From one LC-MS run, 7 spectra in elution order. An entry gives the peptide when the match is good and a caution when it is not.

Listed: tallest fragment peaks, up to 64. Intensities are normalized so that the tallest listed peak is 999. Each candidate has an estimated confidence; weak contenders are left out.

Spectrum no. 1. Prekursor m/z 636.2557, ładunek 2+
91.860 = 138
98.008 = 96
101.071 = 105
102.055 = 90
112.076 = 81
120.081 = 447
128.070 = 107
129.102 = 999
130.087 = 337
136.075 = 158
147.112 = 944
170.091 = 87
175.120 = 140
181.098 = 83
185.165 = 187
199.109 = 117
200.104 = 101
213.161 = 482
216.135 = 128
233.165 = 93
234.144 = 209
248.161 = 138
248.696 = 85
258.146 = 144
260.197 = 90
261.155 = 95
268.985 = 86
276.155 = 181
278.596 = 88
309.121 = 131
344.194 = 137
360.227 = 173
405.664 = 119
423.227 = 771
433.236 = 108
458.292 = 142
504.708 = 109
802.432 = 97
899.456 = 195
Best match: no peptide assigned
Observed mass: 1270.497 Da

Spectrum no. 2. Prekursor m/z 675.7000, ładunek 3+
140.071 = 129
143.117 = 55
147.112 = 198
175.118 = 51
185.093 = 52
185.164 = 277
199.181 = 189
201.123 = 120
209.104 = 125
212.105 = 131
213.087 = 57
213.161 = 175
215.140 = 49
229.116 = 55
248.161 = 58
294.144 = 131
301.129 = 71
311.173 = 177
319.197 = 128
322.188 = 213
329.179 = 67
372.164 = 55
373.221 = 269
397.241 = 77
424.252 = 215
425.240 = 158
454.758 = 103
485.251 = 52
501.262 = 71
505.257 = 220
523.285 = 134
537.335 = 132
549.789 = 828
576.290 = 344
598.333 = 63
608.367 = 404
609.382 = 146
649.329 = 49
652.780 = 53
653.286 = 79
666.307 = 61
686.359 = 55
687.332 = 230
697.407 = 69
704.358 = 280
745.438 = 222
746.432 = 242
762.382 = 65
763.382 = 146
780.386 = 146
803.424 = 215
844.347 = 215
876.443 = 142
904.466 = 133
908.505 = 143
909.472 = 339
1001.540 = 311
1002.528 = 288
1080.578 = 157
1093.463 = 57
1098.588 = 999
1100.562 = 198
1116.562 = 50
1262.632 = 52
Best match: no reliable match
Observed mass: 2024.078 Da

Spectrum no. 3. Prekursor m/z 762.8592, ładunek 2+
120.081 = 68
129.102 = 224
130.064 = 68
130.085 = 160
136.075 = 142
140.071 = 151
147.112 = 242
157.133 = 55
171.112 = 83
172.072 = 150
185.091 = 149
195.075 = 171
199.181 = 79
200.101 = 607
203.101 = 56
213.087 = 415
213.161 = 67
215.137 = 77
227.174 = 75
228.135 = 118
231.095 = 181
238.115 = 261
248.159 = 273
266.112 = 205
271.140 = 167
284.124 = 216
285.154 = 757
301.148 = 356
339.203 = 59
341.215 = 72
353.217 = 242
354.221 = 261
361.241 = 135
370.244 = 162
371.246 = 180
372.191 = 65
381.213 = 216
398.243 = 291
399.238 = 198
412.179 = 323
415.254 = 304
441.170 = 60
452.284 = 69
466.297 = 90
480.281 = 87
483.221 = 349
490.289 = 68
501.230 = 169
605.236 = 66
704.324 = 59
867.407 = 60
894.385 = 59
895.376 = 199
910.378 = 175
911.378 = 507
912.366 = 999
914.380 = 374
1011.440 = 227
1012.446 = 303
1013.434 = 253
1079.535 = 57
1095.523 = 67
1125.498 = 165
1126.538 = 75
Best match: unassigned
Observed mass: 1523.704 Da

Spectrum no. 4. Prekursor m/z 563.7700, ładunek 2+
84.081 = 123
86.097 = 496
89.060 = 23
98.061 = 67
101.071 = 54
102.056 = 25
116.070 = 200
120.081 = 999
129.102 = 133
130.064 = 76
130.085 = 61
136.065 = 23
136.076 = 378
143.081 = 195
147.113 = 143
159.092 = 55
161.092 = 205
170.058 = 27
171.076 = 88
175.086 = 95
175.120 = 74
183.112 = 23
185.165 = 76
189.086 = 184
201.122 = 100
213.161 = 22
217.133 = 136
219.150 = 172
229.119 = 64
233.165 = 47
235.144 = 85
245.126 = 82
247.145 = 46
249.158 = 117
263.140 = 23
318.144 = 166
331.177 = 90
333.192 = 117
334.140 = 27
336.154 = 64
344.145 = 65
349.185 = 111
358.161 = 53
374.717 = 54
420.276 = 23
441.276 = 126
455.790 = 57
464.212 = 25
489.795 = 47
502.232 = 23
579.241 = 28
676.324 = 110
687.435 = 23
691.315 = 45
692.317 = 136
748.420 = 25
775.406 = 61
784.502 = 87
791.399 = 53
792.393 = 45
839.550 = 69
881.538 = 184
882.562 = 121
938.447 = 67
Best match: none found
Observed mass: 1125.525 Da

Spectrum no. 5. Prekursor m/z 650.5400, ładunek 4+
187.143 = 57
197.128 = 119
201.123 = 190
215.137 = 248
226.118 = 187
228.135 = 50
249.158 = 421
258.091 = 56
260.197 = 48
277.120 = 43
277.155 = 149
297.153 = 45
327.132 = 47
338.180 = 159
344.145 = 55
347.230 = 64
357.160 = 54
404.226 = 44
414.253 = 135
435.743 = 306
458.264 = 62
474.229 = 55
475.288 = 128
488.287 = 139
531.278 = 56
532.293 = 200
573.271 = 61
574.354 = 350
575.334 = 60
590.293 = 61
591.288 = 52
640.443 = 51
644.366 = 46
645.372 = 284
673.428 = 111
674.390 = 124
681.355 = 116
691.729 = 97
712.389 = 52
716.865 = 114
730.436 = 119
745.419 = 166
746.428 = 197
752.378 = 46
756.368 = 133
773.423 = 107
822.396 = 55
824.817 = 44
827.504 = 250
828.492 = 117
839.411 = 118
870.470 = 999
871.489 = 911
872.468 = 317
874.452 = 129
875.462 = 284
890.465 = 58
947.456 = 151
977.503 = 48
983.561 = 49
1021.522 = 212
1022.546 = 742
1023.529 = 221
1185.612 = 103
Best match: none found
Observed mass: 2598.131 Da

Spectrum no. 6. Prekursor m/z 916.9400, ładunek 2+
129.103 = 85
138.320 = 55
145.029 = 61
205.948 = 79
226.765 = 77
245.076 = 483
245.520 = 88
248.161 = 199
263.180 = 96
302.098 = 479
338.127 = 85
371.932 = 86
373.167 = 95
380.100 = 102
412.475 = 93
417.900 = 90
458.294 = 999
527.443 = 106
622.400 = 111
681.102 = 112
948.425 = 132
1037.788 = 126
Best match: none found
Observed mass: 1831.865 Da

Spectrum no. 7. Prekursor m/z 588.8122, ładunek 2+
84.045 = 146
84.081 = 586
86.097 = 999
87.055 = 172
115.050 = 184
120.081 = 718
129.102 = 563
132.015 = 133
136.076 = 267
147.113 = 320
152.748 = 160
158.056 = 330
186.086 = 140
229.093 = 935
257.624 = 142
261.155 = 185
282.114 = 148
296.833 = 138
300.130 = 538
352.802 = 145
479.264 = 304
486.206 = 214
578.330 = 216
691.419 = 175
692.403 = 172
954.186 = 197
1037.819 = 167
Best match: unidentified
Observed mass: 1175.610 Da

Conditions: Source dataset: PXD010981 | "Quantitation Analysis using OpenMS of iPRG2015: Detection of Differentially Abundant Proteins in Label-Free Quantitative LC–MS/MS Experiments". Sampled organism(s): Saccharomyces cerevisiae. Sample details: strain: S288c (ATCC 204508); material: tryptic digest of whole cells with spiked-in protein digests; spike-in mixture: sample 1. enzyme=trypsin. Acquired on Q Exactive with HCD.